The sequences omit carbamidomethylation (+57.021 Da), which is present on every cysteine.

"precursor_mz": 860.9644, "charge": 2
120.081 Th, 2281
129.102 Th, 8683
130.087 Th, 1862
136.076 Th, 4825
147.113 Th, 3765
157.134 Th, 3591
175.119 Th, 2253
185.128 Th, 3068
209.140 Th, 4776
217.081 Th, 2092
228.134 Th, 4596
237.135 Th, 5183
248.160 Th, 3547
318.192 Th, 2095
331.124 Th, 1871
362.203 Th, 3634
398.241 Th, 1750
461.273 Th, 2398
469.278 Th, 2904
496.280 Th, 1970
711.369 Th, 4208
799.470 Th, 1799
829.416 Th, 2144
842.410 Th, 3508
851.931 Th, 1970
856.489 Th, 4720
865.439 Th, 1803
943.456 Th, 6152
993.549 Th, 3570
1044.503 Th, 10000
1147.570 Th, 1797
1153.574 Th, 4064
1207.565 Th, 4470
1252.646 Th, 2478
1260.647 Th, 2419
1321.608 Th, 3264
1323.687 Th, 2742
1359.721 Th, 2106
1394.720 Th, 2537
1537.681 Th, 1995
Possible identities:
  GGIVAAVCHGPAGIVNTK (0.99)
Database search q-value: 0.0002; Neutral mass: 1719.914 Da
Peak assignments: y1-H2O at 129.102 | y1-NH3 at 130.087 | y1 at 147.113 | b3 at 228.134 | y2 at 248.160 | y3 at 362.203 | b5 at 398.241 | y4 at 461.273 | b6 at 469.278 | y8 at 799.470 | y9 at 856.489 | b9 at 865.439 | y10 at 993.549 | b13 at 1147.570 | y11 at 1153.574 | y12 at 1252.646 | b14 at 1260.647 | y13 at 1323.687 | b15 at 1359.721 | y14 at 1394.720
Looks chimeric with: ALSENYTTMSQTTFK [z=2] - b2 at 185.128 | y4 at 496.280 | y6 at 711.369 | y7 at 842.410 | y8 at 943.456 | y9 at 1044.503 | y10 at 1207.565 | y11 at 1321.608 | y13 at 1537.681

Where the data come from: This one is from Pocillopora acuta. Experimental condition: material: whole larvae (pool of 10); time: planula larva. Digested with trypsin. Mass spectrometer: Q Exactive HF. Fragmentation method: HCD.